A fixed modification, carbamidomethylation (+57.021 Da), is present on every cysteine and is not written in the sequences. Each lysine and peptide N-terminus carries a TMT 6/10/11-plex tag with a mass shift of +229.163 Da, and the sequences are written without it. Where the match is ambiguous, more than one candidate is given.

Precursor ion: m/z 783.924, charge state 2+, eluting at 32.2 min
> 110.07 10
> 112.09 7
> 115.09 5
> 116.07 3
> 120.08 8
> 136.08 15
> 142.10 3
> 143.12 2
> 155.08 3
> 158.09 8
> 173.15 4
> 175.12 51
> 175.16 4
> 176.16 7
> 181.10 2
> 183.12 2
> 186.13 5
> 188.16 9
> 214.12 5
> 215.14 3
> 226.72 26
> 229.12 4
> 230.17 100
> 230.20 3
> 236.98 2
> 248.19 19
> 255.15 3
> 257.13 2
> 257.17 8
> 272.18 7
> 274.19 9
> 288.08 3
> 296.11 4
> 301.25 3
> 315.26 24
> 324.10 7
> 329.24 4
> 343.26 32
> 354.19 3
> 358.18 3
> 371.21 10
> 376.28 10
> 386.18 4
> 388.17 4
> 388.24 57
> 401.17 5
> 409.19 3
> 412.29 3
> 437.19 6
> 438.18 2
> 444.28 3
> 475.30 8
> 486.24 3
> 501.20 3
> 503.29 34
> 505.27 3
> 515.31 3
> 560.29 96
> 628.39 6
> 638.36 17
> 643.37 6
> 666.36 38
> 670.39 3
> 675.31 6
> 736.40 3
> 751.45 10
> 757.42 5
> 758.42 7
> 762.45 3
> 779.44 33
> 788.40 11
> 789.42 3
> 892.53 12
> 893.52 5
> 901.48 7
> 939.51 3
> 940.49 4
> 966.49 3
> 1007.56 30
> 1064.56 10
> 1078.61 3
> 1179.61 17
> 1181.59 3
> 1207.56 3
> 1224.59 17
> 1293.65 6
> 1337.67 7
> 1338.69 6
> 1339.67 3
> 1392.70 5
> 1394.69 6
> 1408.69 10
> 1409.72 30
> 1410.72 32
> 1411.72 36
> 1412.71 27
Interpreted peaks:
* 175.12 = y1
* 274.19 = y2
* 388.24 = y3
* 560.29 = y5
* 675.31 = y6
* 788.40 = y7
* 901.48 = y8
* 1224.59 = y10
* 343.26 = b1
* 503.29 = b2
* 666.36 = b3
* 779.44 = b4
* 892.53 = b5
* 1007.56 = b6
* 1179.61 = b8
* 1293.65 = b9
* 158.09 = y1-NH3
* 257.17 = y2-NH3
* 371.21 = y3-NH3
* 486.24 = y4-NH3
* 1207.56 = y10-NH3
* 315.26 = a1
* 475.30 = a2
* 638.36 = a3
* 751.45 = a4
* 186.13 = NV-CO internal
* 214.12 = NV internal
* 229.12 = LD internal
* 288.08 = DGD internal
* 296.11 = CY-CO internal
* 324.10 = CY internal
* 386.18 = GDNV internal
* 401.17 = LDGD internal
* 437.19 = CYI internal
* 505.27 = YILD internal
* 112.09 = imm R-NH3
* 136.08 = imm Y
* 230.17 = cleaved tag
Candidate peptides:
#1 LCYILDGDNVR (prob. 99%)
Formula: C65[13C]4H112N17[15N]O21S
Calculated mass: 1565.8075 Da
Intensity explained: 64%
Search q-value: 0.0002
Precursor neutral mass: 1565.833 Da

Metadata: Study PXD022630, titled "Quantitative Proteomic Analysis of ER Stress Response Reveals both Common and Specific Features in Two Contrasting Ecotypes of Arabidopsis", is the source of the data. The sample originates from Arabidopsis thaliana. Experimental condition: material: whole seedlings. Proteins were cut into peptides with trypsin. The fragmentation method was HCD, and the measurements were made on Q Exactive.